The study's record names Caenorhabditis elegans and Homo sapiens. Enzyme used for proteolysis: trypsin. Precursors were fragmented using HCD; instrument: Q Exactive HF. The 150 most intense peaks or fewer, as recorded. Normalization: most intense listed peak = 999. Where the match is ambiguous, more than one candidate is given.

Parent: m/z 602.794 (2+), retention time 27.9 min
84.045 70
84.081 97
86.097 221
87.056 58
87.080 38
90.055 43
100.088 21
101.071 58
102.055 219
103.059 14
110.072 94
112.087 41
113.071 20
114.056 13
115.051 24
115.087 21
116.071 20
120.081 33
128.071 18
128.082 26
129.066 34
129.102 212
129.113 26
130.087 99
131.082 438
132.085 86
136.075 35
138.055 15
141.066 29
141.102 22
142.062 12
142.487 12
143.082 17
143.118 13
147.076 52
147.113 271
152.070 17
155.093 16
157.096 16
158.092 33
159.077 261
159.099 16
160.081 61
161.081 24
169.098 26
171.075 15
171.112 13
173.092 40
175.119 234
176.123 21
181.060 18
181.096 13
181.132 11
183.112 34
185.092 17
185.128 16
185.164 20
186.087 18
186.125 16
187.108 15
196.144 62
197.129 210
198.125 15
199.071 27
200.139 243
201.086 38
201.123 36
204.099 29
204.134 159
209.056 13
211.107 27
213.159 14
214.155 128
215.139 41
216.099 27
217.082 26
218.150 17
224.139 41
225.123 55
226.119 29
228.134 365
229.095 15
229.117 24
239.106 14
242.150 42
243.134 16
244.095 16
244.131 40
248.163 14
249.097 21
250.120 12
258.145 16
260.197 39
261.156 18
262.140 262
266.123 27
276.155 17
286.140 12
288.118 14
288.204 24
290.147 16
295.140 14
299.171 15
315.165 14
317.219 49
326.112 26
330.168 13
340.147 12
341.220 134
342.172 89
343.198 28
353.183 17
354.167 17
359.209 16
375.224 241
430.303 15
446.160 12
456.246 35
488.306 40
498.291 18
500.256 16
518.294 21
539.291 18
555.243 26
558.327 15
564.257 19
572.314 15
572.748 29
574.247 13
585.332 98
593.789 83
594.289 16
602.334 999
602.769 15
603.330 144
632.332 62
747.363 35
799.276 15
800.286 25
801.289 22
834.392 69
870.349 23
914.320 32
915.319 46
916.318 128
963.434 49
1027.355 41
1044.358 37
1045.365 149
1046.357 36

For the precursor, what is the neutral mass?
Taking the proton mass 1.00728 off the m/z and then multiplying by 2 gives 1203.573 Da.

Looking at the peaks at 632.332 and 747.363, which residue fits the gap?
The two peaks differ by 115.031; this matches aspartate (D), residue mass 115.027.

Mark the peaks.
imm E-H2O 84.045, imm K-NH3 84.081, imm L/I 86.097, imm N 87.056, a1 101.071, imm E 102.055, imm E M+1 103.059, y1-H2O 129.102, y1-NH3 130.087, y1 147.113, y2-H2O 186.125, y2-NH3 187.108, y2 204.134, a2 214.155, b2-H2O 224.139, b2-NH3 225.123, b2 242.150, SNL internal 315.165, y3 317.219, LES internal 330.168, a3 343.198, b3-H2O 353.183, b3-NH3 354.167, y5 518.294, b5-H2O 555.243, precursor-H2O^2+ 593.789, precursor-H2O^2+ M+1 594.289, y6 632.332, y7 747.363, y8 834.392, y9 963.434

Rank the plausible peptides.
{"QLESDNSNLGK": 0.99}

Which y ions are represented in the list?
y1, y2, y3, y5, y6, y7, y8 and y9.